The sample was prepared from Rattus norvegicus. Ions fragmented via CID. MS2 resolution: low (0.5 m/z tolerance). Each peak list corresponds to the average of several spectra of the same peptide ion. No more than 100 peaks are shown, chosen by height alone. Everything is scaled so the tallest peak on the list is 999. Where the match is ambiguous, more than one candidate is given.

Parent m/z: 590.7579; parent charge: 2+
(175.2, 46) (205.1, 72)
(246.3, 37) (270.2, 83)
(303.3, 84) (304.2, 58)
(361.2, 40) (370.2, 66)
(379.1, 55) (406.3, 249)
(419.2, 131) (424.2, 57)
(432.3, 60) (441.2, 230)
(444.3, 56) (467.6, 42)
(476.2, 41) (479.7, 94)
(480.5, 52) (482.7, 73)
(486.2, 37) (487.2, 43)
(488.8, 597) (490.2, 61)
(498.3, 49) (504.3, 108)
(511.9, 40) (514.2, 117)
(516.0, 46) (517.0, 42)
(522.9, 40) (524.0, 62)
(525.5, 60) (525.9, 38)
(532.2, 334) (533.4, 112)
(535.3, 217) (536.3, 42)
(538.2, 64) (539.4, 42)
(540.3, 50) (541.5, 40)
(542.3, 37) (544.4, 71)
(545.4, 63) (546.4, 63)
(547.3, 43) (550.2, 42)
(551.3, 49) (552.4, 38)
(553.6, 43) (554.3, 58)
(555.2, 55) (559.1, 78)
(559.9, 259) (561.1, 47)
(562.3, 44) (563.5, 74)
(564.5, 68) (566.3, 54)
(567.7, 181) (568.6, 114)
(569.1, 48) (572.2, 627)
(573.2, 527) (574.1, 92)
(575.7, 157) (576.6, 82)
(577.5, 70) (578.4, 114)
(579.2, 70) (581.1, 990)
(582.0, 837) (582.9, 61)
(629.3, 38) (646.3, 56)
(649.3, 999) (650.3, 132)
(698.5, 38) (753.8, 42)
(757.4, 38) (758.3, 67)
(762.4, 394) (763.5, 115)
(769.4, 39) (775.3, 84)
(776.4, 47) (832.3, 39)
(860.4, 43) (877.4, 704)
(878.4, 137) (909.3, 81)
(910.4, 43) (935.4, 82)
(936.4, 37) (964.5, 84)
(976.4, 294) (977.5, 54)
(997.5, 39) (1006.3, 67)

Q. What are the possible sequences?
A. TCVDINECQR
Estimated probability: 0.99
Close rivals: nothing close

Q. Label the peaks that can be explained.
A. {"175.2": "y1", "205.1": "b2", "303.3": "y2", "304.2": "b3", "406.3": "y3", "419.2": "b4", "488.8": "y8++", "504.3": "a5", "514.2": "b5-H2O", "532.2": "b5", "535.3": "y4", "536.3": "y4 M+1", "629.3": "b6-NH3", "646.3": "b6", "649.3": "y5", "650.3": "y5 M+1", "757.4": "b7-H2O", "758.3": "b7-NH3", "762.4": "y6", "763.5": "y6 M+1", "775.3": "b7", "776.4": "b7 M+1", "877.4": "y7", "878.4": "b8", "976.4": "y8", "977.5": "y8 M+1"}